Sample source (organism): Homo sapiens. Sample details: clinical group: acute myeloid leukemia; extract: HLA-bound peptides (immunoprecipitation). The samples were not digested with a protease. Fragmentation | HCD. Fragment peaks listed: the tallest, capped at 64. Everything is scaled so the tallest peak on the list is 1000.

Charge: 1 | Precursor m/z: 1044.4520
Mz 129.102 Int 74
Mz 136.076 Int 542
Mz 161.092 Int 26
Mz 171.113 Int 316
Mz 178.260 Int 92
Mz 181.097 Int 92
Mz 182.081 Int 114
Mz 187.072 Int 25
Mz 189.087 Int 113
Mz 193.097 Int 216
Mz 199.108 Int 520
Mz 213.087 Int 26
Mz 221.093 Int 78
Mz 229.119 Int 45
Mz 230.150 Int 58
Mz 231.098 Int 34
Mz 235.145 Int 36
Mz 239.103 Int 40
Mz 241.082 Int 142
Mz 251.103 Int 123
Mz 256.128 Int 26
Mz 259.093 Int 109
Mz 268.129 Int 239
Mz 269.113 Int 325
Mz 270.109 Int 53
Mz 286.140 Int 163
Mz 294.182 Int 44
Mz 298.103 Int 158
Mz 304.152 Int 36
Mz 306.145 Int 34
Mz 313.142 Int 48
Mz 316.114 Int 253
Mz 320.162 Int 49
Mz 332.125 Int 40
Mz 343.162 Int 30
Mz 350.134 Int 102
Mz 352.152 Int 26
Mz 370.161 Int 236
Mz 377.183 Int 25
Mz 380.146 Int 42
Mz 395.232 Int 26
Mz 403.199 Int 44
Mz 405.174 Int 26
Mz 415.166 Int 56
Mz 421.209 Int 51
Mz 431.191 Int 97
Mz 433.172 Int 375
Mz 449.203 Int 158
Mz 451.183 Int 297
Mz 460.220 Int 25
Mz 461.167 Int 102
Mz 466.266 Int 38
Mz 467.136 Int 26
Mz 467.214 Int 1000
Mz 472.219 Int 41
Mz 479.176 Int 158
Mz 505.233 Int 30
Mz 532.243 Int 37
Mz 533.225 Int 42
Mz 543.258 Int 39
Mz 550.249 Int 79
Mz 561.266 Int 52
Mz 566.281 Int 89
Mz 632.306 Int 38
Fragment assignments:
136.076 Imm-Y
161.092 int TS-CO
171.113 int PT-CO
181.097 int PT-H2O
182.081 y1
187.072 int EG
189.087 int TS
193.097 int GY-CO
199.108 int PT
221.093 int GY
231.098 a2
251.103 y2-H2O
259.093 b2
268.129 int PTS-H2O
269.113 y2
286.140 int PTS
316.114 b3
320.162 int GYV
332.125 int EGY-H2O
350.134 int EGY
352.152 y3-H2O
370.161 y3
449.203 y4-H2O
451.183 a4
461.167 b4-H2O
467.214 y4
479.176 b4
566.281 y5
Rank 1: EEGYVPTSY (confidence 99%)
PTMs: none
Chemical formula: C47H65N9O18
Mass error: -0.0 ppm
Share of listed intensity explained: 72%
Precursor neutral mass: 1043.445 Da
Order not shown by the fragments: none